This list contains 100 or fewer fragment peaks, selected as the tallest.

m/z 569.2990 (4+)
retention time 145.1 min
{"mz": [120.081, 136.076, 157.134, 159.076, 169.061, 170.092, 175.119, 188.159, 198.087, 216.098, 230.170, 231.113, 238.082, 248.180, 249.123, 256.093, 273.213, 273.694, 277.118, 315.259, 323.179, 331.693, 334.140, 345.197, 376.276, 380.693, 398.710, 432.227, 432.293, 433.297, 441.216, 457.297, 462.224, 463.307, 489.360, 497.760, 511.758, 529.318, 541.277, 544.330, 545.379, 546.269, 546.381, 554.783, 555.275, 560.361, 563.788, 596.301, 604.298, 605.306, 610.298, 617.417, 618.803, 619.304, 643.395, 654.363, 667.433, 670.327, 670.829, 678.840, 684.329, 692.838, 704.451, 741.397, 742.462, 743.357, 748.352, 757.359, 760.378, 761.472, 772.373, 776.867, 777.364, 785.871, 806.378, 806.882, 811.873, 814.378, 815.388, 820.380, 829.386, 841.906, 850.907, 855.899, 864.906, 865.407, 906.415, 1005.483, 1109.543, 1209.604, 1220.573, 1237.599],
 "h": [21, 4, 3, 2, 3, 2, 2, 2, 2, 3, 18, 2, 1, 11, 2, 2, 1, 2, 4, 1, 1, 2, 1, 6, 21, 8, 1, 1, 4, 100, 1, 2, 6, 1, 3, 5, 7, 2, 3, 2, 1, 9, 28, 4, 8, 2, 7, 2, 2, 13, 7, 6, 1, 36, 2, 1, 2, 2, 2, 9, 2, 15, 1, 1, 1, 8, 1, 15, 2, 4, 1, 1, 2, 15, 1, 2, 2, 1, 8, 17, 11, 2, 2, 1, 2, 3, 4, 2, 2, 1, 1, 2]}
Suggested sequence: (+229.16)-DSGRDYVSQFEGSALGK(+229.16) (near certain, 99%)
Modifications: a TMT 6/10/11-plex tag on the N-terminus and a TMT 6/10/11-plex tag on K17; Molecular formula: C93[13C]8H158N24[15N]2O33; Backbone bonds with an ion: 15 of 16; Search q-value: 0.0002; Protein: Apolipoprotein A-I (APOA1, P02647); Measured neutral mass: 2273.167 Da; Residues whose order the peaks leave open: G3-R4
Explained peaks: 433.297 (y2), 619.304 (b9 2+), 546.381 (y3), 120.081 (immonium F), 376.276 (y1), 230.170 (whole tag), 820.380 (b13-H2O 2+), 757.359 (b11 2+), 785.871 (b12 2+), 692.838 (b10 2+), 829.386 (b13 2+), 546.269 (b8-H2O 2+), 380.693 (b5 2+), 743.357 (b5-NH3), 555.275 (b8 2+), 511.758 (b7 2+), 610.298 (b9-H2O 2+), 345.197 (b1), 462.224 (b6 2+), 617.417 (y4), 761.472 (y6), 277.118 (int FE), 906.415 (b6-NH3), 136.076 (immonium Y), 865.407 (b14 2+ M+1), 216.098 (int SQ), 1237.599 (b9), 1005.483 (b7-NH3), 198.087 (int SQ-H2O), 684.329 (b10-NH3 2+), 760.378 (b5), 864.906 (b14 2+), 273.694 (y3 2+), 249.123 (int FE-CO), 777.364 (b12-NH3 2+), 1109.543 (b8), 159.076 (int SA), 855.899 (b14-H2O 2+), 1209.604 (a9), 1220.573 (b9-NH3), 323.179 (b4 2+), 704.451 (y5), 334.140 (int FEG), 776.867 (b12-H2O 2+), 748.352 (b11-H2O 2+), 432.227 (b2)

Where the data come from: The sample was prepared from Homo sapiens. Sample conditions: material: lung tissue; clinical group: never-smoker lung adenocarcinoma without EGFR or ALK alteration; extract: tryptic peptides, high-pH reversed-phase fraction, global proteome; fraction: 9. Enzyme: trypsin. Instrument = Q Exactive; fragmentation = HCD.